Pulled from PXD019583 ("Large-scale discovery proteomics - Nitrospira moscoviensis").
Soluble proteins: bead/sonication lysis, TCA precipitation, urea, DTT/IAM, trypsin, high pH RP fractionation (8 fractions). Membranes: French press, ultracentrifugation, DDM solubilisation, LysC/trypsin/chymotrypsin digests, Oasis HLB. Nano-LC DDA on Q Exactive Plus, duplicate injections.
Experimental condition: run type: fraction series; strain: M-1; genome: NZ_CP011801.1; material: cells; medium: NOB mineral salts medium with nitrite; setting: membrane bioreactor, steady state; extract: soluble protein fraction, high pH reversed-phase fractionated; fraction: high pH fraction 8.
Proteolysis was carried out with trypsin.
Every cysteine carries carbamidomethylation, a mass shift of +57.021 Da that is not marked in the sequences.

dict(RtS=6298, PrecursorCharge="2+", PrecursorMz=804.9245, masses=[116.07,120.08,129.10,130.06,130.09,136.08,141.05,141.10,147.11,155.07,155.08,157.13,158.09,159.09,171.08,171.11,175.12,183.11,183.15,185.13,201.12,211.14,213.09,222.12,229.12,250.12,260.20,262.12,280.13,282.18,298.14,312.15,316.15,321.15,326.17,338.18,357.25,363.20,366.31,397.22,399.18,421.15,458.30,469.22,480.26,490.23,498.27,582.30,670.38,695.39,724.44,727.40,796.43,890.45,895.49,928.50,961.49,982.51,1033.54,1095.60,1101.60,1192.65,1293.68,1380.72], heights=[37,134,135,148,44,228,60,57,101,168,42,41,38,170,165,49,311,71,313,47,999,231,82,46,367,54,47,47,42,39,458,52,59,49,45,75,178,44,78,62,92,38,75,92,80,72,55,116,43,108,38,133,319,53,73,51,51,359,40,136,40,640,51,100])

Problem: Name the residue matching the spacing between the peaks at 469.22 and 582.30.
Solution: Subtraction gives 113.08, which matches the residue mass of leucine or isoleucine (L/I) (113.08).

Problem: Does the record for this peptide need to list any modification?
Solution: No modifications to list.

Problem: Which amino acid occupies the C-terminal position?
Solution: Arginine, i.e. R.

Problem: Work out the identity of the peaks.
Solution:
136.08,Y immonium
158.09,y1-NH3
159.09,W immonium
175.12,y1
183.15,int(PL-CO)
201.12,a2
211.14,int(PL)
229.12,b2
298.14,b3-H2O
316.15,b3
321.15,y2-NH3
338.18,y2
397.22,int(PLW)
399.18,b4-H2O
469.22,y3
498.27,int(TPLW)
582.30,y4
695.39,y5
796.43,y6
982.51,y7
1095.60,y8
1192.65,y9
1380.72,y11

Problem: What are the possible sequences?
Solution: DLSTPLWTILMYR - 0.99